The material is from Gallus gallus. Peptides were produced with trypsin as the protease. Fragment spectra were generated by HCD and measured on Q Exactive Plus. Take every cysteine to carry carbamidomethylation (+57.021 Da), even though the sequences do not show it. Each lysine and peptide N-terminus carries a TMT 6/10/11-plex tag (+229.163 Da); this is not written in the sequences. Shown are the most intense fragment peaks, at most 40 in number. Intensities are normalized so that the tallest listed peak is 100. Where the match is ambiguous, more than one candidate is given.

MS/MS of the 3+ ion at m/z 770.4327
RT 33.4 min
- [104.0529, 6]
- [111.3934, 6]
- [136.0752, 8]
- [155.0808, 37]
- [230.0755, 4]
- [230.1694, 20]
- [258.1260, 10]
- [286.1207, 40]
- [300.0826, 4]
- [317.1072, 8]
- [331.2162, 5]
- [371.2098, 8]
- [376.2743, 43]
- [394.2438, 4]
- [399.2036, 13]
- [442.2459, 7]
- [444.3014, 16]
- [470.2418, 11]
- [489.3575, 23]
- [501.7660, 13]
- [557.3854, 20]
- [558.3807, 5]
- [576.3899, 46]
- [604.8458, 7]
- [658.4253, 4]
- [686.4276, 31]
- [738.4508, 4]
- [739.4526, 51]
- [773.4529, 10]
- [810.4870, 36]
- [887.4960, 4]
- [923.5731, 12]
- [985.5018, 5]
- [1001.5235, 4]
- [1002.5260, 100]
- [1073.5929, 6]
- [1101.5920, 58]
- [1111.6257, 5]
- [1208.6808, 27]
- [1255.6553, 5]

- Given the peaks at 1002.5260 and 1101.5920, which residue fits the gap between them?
  The spacing comes out at 99.0660. That corresponds to valine (V), residue mass 99.0684.

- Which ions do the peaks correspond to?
  376.2743 is y1; 489.3575 is y2; 576.3899 is y3; 739.4526 is y4; 810.4870 is y5; 923.5731 is y6; 1111.6257 is y8; 1208.6808 is y9; 604.8458 is y9^2; 331.2162 is b1; 444.3014 is b2; 557.3854 is b3; 686.4276 is b4; 773.4529 is b5; 887.4960 is b6; 1002.5260 is b7; 1101.5920 is b8; 1255.6553 is b10; 558.3807 is y3-H2O; 985.5018 is b7-NH3; 1073.5929 is a8; 155.0808 is internal-PG; 230.0755 is internal-ND; 286.1207 is internal-PGM; 317.1072 is internal-SND; 399.2036 is internal-PGML; 470.2418 is internal-PGMLA; 104.0529 is Imm-M; 136.0752 is Imm-Y; 230.1694 is whole tag

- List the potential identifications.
  TILESNDVPGMLAYSLK - 99%

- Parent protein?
  26S proteasome non-ATPase regulatory subunit 1 (PSMD1, Q5F418), residues 166 to 182.

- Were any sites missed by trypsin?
  No site was missed.

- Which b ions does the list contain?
  b1, b2, b3, b4, b5, b6, b7, b8 and b10.